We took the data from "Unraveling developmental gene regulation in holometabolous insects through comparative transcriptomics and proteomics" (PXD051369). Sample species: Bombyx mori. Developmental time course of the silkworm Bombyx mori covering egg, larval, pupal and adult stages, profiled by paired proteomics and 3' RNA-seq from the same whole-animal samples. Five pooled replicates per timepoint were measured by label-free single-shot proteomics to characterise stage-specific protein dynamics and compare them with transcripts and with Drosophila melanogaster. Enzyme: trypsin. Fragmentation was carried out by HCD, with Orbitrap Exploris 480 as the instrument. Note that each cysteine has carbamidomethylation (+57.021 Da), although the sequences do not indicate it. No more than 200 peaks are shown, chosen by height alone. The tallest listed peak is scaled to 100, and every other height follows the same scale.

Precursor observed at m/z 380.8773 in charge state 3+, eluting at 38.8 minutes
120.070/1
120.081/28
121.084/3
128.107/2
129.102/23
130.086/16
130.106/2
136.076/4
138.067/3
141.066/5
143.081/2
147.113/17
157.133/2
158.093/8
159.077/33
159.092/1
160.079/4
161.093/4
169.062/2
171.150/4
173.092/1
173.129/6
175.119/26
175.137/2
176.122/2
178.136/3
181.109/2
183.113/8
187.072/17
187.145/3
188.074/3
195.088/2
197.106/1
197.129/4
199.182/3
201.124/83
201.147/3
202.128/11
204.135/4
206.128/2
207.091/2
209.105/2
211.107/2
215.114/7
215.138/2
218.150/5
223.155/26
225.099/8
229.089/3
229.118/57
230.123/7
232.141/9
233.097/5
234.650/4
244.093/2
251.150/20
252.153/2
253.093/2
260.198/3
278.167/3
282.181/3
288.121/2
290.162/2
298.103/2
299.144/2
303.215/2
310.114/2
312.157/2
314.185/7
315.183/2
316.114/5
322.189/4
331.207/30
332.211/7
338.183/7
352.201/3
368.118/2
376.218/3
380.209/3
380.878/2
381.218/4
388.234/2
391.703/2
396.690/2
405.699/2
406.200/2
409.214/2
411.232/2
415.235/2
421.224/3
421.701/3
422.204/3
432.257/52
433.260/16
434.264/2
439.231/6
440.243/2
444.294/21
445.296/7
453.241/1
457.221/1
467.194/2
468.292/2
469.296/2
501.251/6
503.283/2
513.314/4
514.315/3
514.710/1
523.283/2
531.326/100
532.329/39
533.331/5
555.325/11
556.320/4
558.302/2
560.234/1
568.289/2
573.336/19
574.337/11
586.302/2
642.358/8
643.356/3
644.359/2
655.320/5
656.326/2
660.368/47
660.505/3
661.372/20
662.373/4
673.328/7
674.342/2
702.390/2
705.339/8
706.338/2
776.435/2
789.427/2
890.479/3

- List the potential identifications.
  HITSFSHLAK (prob. 99%)

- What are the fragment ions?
  147.113: y1
218.150: y2
468.292: y4
234.650: y4(2+)
555.325: y5
278.167: y5(2+)
702.390: y6
789.427: y7
890.479: y8
251.150: b2
352.201: b3
439.231: b4
586.302: b5
673.328: b6
405.699: b7(2+)
129.102: y1-18
130.086: y1-17
201.124: y2-17
421.224: b4-18
568.289: b5-18
655.320: b6-18
396.690: b7-18(2+)
453.241: b8-18(2+)
223.155: a2
558.302: a5
380.878: parent(3+)
322.189: int. HLA
338.183: int. SHL
120.081: imm(F)
121.084: imm(F) 13C
130.106: y1-18 13C
202.128: y2-17 13C
252.153: b2 13C
406.200: b7(2+) 13C
656.326: b6-18 13C
Further peaks fit a co-eluting peptide: DAELGVR [z=2] - y1 175.119, b2 187.072, b3 316.114, y3 331.207, y4 444.294, y5 573.336